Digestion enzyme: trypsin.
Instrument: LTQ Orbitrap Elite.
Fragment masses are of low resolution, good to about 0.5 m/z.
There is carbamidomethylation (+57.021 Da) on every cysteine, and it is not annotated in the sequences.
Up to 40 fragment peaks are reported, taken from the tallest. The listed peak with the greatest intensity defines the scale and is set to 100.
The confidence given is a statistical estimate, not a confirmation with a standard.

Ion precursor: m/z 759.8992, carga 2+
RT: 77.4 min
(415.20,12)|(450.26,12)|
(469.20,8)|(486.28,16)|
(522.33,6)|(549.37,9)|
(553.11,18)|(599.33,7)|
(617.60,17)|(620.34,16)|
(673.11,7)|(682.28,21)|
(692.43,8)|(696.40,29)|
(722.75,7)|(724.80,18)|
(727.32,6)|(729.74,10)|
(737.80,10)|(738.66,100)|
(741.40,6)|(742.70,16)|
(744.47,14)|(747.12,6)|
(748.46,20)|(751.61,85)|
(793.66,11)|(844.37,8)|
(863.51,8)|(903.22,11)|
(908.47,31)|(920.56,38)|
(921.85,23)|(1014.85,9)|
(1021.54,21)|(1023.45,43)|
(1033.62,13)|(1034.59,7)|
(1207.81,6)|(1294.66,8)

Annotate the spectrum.
450.26 y4; 549.37 y5; 620.34 y6; 748.46 y7; 863.51 y8; 920.56 y9; 1033.62 y10; 553.11 y11 2+; 617.60 y12 2+; 415.20 b3; 486.28 b4; 599.33 b5; 469.20 b4-NH3; 1034.59 y10 isotope

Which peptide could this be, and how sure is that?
{"[Carbamyl]-IEEALGDKAVFAGR": "85%", "none of these": "15%"}

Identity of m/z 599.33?
The ion b5 accounts for m/z 599.33: the first 5 residues (IEEAL), charge 1+.

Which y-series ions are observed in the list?
y4, y5, y6, y7, y8, y9, y10, y11 and y12.

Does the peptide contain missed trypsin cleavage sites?
The enzyme failed to cut after K8, giving a count of 1.

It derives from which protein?
Beta-enolase (Eno3, P21550), residues 413 to 426.